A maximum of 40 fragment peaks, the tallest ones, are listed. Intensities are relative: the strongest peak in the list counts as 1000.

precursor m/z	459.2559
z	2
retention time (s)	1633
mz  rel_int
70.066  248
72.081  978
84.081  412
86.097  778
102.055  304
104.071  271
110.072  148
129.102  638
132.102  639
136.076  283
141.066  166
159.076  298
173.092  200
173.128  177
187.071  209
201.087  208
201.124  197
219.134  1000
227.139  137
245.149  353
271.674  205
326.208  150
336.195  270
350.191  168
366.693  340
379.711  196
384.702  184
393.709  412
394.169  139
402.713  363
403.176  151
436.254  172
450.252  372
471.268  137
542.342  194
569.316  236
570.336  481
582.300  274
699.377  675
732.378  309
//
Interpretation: RDKAVESL (confident, 99%)
Chemical formula: C38H68N12O14
Theoretical neutral mass: 916.4978 Da
Mass error: -0.6 ppm
Explained intensity: 53%
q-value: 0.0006
Measured neutral mass: 916.497 Da
Order not fixed by the main ion series: R1-A4
Interpreted peaks:
132.102 → y(1) +L
219.134 → y(2) +S
471.268 → b(4)
570.336 → b(5) +V
699.377 → b(6) +E
350.191 → b(6)²⁺
393.709 → b(7)²⁺ +S
201.124 → y(2)-H2O
384.702 → b(7)-H2O²⁺
542.342 → a(5)
450.252 → prec-H2O²⁺
72.081 → immonium V
84.081 → immonium K-NH3
86.097 → immonium L/I
102.055 → immonium E

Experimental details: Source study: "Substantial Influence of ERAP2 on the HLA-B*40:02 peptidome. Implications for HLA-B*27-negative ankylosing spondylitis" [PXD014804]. Organism of origin: Homo sapiens. Conditions of this sample: strain: HMy2.C1R transfected with HLA-B*40:02; material: B lymphoblastoid cells; extract: HLA class I-bound peptides (W6/32 immunoaffinity, acid elution). Protease digestion: not performed. Spectra from Q Exactive, fragmentation method HCD.